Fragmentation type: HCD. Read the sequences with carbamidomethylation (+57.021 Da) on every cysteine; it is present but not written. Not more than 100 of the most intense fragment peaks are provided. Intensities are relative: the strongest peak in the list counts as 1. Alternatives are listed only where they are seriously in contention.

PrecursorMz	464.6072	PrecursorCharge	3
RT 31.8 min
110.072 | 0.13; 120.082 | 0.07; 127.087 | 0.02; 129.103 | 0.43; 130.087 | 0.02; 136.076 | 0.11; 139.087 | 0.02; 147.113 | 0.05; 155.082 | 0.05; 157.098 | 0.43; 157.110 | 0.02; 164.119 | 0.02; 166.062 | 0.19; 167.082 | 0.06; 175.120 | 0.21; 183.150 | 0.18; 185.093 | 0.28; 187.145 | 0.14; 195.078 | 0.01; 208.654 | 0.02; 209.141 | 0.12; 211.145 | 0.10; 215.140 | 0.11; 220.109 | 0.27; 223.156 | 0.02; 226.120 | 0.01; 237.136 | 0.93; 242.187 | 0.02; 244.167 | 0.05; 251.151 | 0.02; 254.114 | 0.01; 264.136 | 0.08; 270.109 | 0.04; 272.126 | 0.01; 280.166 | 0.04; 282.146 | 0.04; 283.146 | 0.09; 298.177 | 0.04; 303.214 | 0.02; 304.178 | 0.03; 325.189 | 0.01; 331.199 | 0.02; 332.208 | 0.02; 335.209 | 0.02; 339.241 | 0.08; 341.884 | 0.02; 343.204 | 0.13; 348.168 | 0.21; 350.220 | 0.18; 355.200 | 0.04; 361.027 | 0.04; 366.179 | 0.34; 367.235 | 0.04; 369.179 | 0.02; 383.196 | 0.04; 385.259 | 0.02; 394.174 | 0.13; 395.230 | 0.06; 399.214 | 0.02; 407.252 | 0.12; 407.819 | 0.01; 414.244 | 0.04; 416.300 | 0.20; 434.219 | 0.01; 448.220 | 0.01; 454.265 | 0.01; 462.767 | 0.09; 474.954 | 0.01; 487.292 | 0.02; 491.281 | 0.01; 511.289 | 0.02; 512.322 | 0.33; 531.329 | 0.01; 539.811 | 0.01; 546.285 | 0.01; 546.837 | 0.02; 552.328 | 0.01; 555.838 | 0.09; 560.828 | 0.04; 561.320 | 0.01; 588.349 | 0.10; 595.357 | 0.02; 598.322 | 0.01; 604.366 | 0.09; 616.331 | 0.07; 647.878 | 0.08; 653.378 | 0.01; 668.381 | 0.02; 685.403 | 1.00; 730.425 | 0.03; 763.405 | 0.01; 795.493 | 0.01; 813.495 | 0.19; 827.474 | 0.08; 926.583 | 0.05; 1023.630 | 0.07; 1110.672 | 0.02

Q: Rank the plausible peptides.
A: PSPSPIKPGDIKR (secure, 99%)

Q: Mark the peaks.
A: internal-PG-CO at 127.087, internal-PG at 155.082, a2 at 157.098, y1-H2O at 157.110, b2-H2O at 167.082, y1 at 175.120, internal-PI-CO at 183.150, b2 at 185.093, y3²⁺ at 208.654, internal-PI at 211.145, internal-IK at 242.187, internal-SPS-H2O at 254.114, b3-H2O at 264.136, internal-PGD at 270.109, internal-SPS at 272.126, internal-SPI-H2O at 280.166, b3 at 282.146, internal-SPI at 298.177, y2 at 303.214, internal-PIK at 339.241, y6²⁺ at 343.204, b4 at 369.179, internal-PGDI at 383.196, internal-PSPI at 395.230, y7²⁺ at 407.252, y3 at 416.300, b5-H2O at 448.220, internal-PGDIK at 511.289, y9²⁺ at 512.322, y4 at 531.329, y10-H2O²⁺ at 546.837, y10²⁺ at 555.838, y5 at 588.349, y11-H2O²⁺ at 595.357, y11²⁺ at 604.366, y12²⁺ at 647.878, y6-NH3 at 668.381, y6 at 685.403, y7-H2O at 795.493, y7 at 813.495, y8 at 926.583, y9 at 1023.630, y10 at 1110.672

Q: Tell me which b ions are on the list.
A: b2, b3 and b4.

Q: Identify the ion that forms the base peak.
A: The m/z 685.403 peak is y6, meaning the last 6 residues (PGDIKR), charge 1+.